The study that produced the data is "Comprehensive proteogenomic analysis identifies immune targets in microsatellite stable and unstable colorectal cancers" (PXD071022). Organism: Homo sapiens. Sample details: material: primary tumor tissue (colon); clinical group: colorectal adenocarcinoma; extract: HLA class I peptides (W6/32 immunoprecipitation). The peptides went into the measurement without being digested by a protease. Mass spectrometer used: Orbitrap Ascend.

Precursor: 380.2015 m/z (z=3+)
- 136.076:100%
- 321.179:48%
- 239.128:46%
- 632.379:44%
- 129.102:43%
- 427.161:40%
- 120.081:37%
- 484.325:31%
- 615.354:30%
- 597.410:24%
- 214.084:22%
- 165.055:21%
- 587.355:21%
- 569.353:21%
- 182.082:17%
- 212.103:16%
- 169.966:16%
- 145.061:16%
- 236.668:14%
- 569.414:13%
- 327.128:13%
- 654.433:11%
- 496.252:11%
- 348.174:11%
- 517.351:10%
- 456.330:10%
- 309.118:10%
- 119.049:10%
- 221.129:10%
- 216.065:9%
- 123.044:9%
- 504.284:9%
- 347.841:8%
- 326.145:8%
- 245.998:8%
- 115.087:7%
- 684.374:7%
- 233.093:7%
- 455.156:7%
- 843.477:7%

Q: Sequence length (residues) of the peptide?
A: 9 residues in total.

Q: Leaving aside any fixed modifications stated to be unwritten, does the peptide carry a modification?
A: Negative.

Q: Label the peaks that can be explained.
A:
182.082 → y1
129.102 → b2²⁺
517.351 → b4
632.379 → b5
843.477 → b7
615.354 → b5-NH3
326.145 → internal-PNN
327.128 → internal-DPN
504.284 → internal-KFLD
120.081 → immonium F
136.076 → immonium Y

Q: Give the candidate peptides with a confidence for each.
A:
1. KKFLDPNNY: 0.99

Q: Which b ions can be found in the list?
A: b2, b4, b5 and b7.

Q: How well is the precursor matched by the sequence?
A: The calculated m/z comes out at 380.2012, for an error of +0.7 ppm.